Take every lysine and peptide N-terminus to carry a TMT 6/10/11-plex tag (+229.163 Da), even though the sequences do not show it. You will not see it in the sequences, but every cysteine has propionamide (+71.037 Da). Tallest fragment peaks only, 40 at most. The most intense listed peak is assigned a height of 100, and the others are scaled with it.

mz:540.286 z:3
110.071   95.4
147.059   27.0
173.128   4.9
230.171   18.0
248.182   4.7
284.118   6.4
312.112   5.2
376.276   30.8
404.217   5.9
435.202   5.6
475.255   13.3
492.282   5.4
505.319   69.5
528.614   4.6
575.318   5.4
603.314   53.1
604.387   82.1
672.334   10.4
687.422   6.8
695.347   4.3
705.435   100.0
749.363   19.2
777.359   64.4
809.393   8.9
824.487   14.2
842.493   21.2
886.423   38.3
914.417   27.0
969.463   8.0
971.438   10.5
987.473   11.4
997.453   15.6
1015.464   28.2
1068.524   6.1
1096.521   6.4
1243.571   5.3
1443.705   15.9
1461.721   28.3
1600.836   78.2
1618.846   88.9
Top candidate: CAQCHTVEK (99%)
Explained intensity: 79%
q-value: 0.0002
Observed mass: 1617.836 Da
Explained peaks: 376.276 y1, 505.319 y2, 604.387 y3, 705.435 y4, 842.493 y5, 404.217 b1, 475.255 b2, 603.314 b3, 777.359 b4, 914.417 b5, 1015.464 b6, 1243.571 b8, 687.422 y4-H2O, 824.487 y5-H2O, 997.453 b6-H2O, 1096.521 b7-H2O, 575.318 a3, 749.363 a4, 886.423 a5, 987.473 a6, 1618.846 p, 284.118 int CH-CO, 312.112 int CH, 110.071 immonium H, 230.171 cleaved tag

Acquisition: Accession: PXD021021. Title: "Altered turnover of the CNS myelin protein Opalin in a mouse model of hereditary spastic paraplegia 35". Source species: Mus musculus. The sample: material: brain myelin; mixed conditions: wild type and FA2H knockout at 6, 13 and 17 months. Peptides were produced with trypsin as the protease. MS used: LTQ Orbitrap Velos. The peak lists were processed by MaxQuant, which moves fragments of known charge to their 1+ m/z.